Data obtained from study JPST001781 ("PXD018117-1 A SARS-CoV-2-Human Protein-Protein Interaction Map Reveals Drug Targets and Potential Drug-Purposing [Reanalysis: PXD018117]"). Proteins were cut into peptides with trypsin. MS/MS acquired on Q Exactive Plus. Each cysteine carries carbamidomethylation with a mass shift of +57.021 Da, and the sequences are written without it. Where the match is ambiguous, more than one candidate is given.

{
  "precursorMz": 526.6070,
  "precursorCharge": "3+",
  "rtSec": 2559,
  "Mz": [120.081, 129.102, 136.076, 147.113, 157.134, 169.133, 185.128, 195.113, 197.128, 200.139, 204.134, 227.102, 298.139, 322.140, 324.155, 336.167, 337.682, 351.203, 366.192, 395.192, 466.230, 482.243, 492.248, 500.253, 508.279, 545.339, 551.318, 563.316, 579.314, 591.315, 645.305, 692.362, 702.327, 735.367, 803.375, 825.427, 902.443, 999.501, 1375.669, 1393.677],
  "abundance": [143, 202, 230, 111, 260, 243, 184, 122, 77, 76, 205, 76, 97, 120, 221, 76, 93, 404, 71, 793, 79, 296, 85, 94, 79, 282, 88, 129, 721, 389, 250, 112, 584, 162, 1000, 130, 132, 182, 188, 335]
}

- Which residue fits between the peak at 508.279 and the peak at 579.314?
  The peaks are 71.035 apart, matching alanine (A) with residue mass 71.037.

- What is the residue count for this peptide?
  Residues: 15.

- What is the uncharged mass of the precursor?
  From (m/z − 1.00728) × 3 we get 1576.799 Da.

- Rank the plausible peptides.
  IAPPEAPVTGYMFGK
Confidence: 0.99

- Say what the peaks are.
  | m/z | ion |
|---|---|
| 147.113 | y1 |
| 204.134 | y2 |
| 351.203 | y3 |
| 482.243 | y4 |
| 645.305 | y5 |
| 702.327 | y6 |
| 803.375 | y7 |
| 902.443 | y8 |
| 999.501 | y9 |
| 500.253 | y9^2 |
| 1393.677 | y13 |
| 185.128 | b2 |
| 508.279 | b5 |
| 579.314 | b6 |
| 129.102 | y1-H2O |
| 1375.669 | y13-H2O |
| 157.134 | a2 |
| 551.318 | a6 |
| 169.133 | int(PV-CO) |
| 195.113 | int(PP) |
| 197.128 | int(PV) |
| 227.102 | int(PE) |
| 298.139 | int(PEA) |
| 322.140 | int(TGY) |
| 324.155 | int(PPE) |
| 395.192 | int(APPE) |
| 492.248 | int(PPEAP) |
| 591.315 | int(PPEAPV) |
| 120.081 | immonium F |
| 136.076 | immonium Y |